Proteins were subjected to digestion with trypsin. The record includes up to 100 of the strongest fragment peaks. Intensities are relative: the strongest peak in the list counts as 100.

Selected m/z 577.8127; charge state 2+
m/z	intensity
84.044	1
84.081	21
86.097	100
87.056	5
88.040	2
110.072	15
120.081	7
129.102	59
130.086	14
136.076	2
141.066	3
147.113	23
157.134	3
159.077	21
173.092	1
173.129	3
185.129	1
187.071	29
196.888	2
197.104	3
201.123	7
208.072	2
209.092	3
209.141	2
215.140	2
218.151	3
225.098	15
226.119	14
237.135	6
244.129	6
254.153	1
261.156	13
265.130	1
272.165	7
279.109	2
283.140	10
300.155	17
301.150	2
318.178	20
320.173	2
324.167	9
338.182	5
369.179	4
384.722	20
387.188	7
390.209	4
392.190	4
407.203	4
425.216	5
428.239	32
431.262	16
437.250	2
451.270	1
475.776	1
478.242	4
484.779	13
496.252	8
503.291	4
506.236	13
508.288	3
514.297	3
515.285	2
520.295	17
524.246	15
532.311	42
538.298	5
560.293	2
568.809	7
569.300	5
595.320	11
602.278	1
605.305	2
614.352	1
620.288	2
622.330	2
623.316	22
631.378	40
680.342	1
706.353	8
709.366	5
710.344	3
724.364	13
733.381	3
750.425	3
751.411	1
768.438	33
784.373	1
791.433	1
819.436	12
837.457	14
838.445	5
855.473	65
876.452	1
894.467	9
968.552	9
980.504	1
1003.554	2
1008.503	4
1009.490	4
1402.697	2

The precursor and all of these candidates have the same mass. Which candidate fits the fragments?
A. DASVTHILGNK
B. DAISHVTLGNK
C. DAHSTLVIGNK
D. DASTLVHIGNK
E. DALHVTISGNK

B, which is DAISHVTLGNK. Matched b and y ion counts: 12 for A, 21 for B, 12 for C, 12 for D and 14 for E.

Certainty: 0.99
Fragment matches:
* 147.113 = y1
* 261.156 = y2
* 318.178 = y3
* 431.262 = y4
* 532.311 = y5
* 631.378 = y6
* 768.438 = y7
* 384.722 = y7^2
* 855.473 = y8
* 428.239 = y8^2
* 968.552 = y9
* 484.779 = y9^2
* 520.295 = y10^2
* 187.071 = b2
* 300.155 = b3
* 387.188 = b4
* 524.246 = b5
* 623.316 = b6
* 724.364 = b7
* 894.467 = b9
* 1008.503 = b10
* 129.102 = y1-H2O
* 130.086 = y1-NH3
* 244.129 = y2-NH3
* 301.150 = y3-NH3
* 514.297 = y5-H2O
* 515.285 = y5-NH3
* 614.352 = y6-NH3
* 750.425 = y7-H2O
* 751.411 = y7-NH3
* 838.445 = y8-NH3
* 475.776 = y9-H2O^2
* 369.179 = b4-H2O
* 506.236 = b5-H2O
* 605.305 = b6-H2O
* 706.353 = b7-H2O
* 819.436 = b8-H2O
* 876.452 = b9-H2O
* 496.252 = b10-NH3^2
* 88.040 = a1
* 159.077 = a2
* 272.165 = a3
* 595.320 = a6
* 568.809 = precursor-H2O^2
* 569.300 = precursor-NH3^2
* 157.134 = internal AI-CO
* 173.129 = internal IS-CO
* 185.129 = internal AI
* 197.104 = internal SH-CO
* 201.123 = internal IS
* 209.141 = internal HV-CO
* 215.140 = internal TL
* 225.098 = internal SH
* 237.135 = internal HV
* 320.173 = internal ISH-H2O
* 324.167 = internal SHV
* 338.182 = internal ISH
* 425.216 = internal SHVT
* 437.250 = internal ISHV
* 451.270 = internal HVTL
* 84.081 = Imm-K-NH3
* 86.097 = Imm-L/I
* 87.056 = Imm-N
* 110.072 = Imm-H